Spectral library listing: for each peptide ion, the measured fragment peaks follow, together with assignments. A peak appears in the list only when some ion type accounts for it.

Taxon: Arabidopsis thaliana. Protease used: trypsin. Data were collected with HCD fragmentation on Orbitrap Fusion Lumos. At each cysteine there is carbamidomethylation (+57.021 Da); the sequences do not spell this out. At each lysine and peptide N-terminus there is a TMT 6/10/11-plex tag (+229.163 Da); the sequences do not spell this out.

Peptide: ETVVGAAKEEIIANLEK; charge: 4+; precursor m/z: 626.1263
736.9235,100 "b10++"
793.4651,76 "b11++"
376.2765,57 "y1"
505.3193,56 "y2"
850.0082,30 "b12++"
732.4465,24 "y4"
715.4201,21 "b5"
230.1704,19 "whole tag"
942.5485,19 "b14++"
786.4573,19 "b6"
559.3307,19 "b3"
607.8803,19 "b8++"
618.4031,17 "y3"
803.4836,17 "y5"
672.4014,15 "b9++"
658.3997,14 "b4"
886.0263,13 "b13++ isotope"
358.2137,11 "y4-NH3++"
487.3084,10 "y2-H2O"
393.7318,9 "y5-NH3++"
885.5267,9 "b13++"
616.3510,9 "int. KEE"
460.2614,7 "b2"
899.5430,5 "y6-NH3"
916.5663,5 "y6"
299.1718,5 "int. IAN"
Posterior probability: 99%

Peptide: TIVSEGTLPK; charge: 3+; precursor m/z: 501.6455
473.3290,100 "y2"
376.2760,18 "y1"
237.1678,17 "y2++"
899.5040,13 "b7-H2O"
230.1702,13 "whole tag"
543.3709,12 "b3"
917.5152,11 "b7"
816.4677,11 "b6"
444.3027,9 "b2"
630.4022,8 "b4"
759.4449,6 "b5"
612.3922,4 "b4-H2O"
889.5162,3 "a7"
741.4343,3 "b5-H2O"
331.2181,3 "b1"
Posterior probability: 99%

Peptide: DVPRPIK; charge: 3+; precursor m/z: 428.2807
444.2666,100 "b2"
586.4138,98 "y3"
469.8224,92 "y6++"
230.1706,85 "whole tag"
345.1980,84 "b1"
376.2767,84 "y1"
349.2143,47 "b4++"
680.3936,29 "b4-NH3"
489.3610,28 "y2"
416.2715,28 "a2"
420.2880,18 "y5++"
293.7103,13 "y3++"
Posterior probability: 99%